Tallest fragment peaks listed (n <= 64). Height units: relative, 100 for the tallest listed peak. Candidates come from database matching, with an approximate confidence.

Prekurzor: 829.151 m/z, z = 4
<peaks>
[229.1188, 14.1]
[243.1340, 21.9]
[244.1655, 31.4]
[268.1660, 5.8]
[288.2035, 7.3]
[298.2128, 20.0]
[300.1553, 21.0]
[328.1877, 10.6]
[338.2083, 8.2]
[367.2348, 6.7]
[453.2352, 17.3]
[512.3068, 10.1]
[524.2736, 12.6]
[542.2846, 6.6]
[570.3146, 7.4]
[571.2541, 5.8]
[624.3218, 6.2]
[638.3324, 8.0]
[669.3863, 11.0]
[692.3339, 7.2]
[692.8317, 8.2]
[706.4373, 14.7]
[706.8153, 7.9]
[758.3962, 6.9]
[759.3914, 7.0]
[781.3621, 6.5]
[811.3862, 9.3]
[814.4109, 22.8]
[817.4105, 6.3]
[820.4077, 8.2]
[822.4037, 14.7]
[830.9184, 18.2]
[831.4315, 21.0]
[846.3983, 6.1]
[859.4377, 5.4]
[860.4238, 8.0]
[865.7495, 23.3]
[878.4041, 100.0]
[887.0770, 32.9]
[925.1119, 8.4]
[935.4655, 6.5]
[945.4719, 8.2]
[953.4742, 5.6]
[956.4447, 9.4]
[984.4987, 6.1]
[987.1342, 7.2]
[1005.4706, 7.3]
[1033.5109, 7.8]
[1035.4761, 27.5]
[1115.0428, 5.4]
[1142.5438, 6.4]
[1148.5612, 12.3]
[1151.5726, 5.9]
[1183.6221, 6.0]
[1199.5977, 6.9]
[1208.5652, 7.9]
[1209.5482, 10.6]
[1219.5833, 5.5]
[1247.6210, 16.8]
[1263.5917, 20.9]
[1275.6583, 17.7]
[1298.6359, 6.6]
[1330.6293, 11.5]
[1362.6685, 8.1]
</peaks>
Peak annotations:
244.1655 → y2 +PK
1247.6210 → y11
624.3218 → y11++
692.8317 → y12++ +H
1033.5109 → y18++
1115.0428 → y19++ +Y
887.0770 → y23+++
243.1340 → b2 +EL
542.2846 → b5 +LDA
1183.6221 → y11-CH4SO
338.2083 → b3-H2O
453.2352 → b4-H2O
524.2736 → b5-H2O
956.4447 → b17-H2O++
300.1553 → internal LDA
Putative peptide: ELLDALPM[+15.9949]DAYTHGC[+57.0215]ILHPELTTDSM[+15.9949]IPK - probable, 90%
Modifications: oxidation on M8, carbamidomethylation on C15 and oxidation on M26 | Molecular formula: C144H229N35O48S3 | Calculated monoisotopic mass: 3312.5716 Da | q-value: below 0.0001 | Observed mass: 3312.575 Da | Order not shown by the fragments: E1-L2, L3-A5, P7-A10, T12-L17, P19-I27, P28-K29

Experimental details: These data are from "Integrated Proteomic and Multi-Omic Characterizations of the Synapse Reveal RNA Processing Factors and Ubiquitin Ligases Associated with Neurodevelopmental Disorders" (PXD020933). The study covers Homo sapiens and Mus musculus. Sample details: strain: hiPSC-derived induced neurons; material: induced neurons; time: 3 weeks; extract: postsynaptic density fraction. Cleaved with trypsin. The fragmentation method was HCD, and the measurements were made on Q Exactive.